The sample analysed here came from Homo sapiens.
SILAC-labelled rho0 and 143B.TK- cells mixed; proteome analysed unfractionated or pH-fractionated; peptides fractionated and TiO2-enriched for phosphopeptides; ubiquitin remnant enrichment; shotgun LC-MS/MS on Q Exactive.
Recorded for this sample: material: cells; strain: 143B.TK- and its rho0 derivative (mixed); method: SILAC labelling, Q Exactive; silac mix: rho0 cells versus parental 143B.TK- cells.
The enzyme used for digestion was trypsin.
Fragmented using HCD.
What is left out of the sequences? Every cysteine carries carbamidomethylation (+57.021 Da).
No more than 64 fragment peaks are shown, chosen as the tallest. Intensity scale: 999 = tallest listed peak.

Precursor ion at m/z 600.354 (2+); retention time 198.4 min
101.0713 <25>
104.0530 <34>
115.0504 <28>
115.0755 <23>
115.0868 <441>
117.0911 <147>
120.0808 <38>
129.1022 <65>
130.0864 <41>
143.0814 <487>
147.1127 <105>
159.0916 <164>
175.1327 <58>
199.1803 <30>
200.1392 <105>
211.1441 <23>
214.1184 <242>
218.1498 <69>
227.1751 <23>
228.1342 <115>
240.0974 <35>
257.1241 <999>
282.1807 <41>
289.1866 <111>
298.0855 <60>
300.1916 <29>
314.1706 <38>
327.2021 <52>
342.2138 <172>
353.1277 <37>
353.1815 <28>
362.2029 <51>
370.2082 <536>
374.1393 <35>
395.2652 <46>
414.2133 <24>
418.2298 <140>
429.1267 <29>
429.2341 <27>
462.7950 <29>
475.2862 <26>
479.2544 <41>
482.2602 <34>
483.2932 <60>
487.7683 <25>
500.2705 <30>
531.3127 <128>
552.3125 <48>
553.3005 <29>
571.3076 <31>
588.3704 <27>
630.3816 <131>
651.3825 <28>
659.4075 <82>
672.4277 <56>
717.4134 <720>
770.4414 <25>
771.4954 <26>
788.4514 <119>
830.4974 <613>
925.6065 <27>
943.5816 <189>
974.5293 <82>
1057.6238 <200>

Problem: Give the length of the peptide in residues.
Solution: The peptide is 11 residues long.

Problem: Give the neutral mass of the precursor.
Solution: The neutral mass is 1198.693 Da, from (m/z − 1.00728) × 2.

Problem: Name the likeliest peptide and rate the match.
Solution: [Carbamyl]-VNLLSVLEAAK - 0.99

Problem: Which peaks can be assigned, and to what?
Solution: 115.0868: a1 | 129.1022: y1-H2O | 130.0864: y1-NH3 | 143.0814: b1 | 147.1127: y1 | 199.1803: internal-LL-CO | 200.1392: y2-H2O | 218.1498: y2 | 227.1751: internal-LL | 228.1342: internal-NL | 240.0974: b2-NH3 | 257.1241: b2 | 282.1807: internal-LSV-H2O | 289.1866: y3 | 300.1916: internal-LSV | 314.1706: internal-LEA | 342.2138: a3 | 353.1815: b3-NH3 | 370.2082: b3 | 418.2298: y4 | 429.2341: internal-SVLE | 483.2932: b4 | 531.3127: y5 | 552.3125: b5-H2O | 553.3005: b5-NH3 | 630.3816: y6 | 651.3825: b6-H2O | 717.4134: y7 | 830.4974: y8 | 943.5816: y9 | 1057.6238: y10

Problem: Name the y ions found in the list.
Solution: y1, y2, y3, y4, y5, y6, y7, y8, y9 and y10.

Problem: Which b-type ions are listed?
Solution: b1, b2, b3 and b4.

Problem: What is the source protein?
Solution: Peroxiredoxin-like 2A (PRXL2A, Q9BRX8), residues 207 to 217.

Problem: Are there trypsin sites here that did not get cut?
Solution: The peptide contains none.